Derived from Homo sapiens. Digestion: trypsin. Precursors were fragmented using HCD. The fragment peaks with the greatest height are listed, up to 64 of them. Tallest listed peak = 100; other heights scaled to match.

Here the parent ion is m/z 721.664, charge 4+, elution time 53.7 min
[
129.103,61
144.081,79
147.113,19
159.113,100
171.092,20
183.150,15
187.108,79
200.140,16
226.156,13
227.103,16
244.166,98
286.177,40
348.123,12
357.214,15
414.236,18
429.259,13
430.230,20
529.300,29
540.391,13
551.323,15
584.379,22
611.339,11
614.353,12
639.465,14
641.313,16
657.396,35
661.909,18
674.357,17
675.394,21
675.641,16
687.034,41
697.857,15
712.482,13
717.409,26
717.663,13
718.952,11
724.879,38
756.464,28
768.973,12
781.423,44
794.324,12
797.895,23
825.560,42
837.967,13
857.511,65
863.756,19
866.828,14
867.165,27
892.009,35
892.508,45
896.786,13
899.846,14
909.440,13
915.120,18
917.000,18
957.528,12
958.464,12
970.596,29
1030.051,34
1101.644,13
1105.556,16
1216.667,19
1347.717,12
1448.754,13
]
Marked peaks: y1 +K 147.11, y2 +P 244.17, y4 +GE 430.23, y5 +V 529.30, y6 +K 657.40, y7 +V 756.46, y8 +T 857.51, y8++ 429.26, y9 +L 970.60, y10 +M 1101.64, y10++ 551.32, y11 +D 1216.67, y12 +M 1347.72, y12++ 674.36, y13 +T 1448.75, y13++ 724.88, y14++ +L 781.42, y15++ +I 837.97, y17++ +GT 917.00, y19++ +PE 1030.05, y19+++ 687.03, y24+++ 866.83, y25+++ +V 899.85, b2 +SV 187.11, b3 +V 286.18, b4 +A 357.21, b6 +KV 584.38, b8 +KI 825.56, b13++ 661.91, b15++ +LT 768.97, b17++ +MD 892.01, b18++ +M 957.53, y1-H2O 129.10, y2-H2O 226.16, a2 159.11, parent-NH3++++ 717.41, AK internal 200.14, PE internal 227.10, TMD internal 348.12, KVGE internal 414.24, PEGTIL internal 611.34, parent-NH3++++ 13C 717.66, y24+++ 13C 867.17, b17++ 13C 892.51
Possible sequences:
1) SVVAKVKIPEGTILTMDMLTVKVGEPK (0.99)
Molecular formula: C129H227N31O38S2 | Theoretical neutral mass: 2882.6225 Da | Protein match: N-acetylneuraminate-9-phosphate synthase (NANS, Q9NR45) | Residues: 294-320 | Neutral mass: 2882.627 Da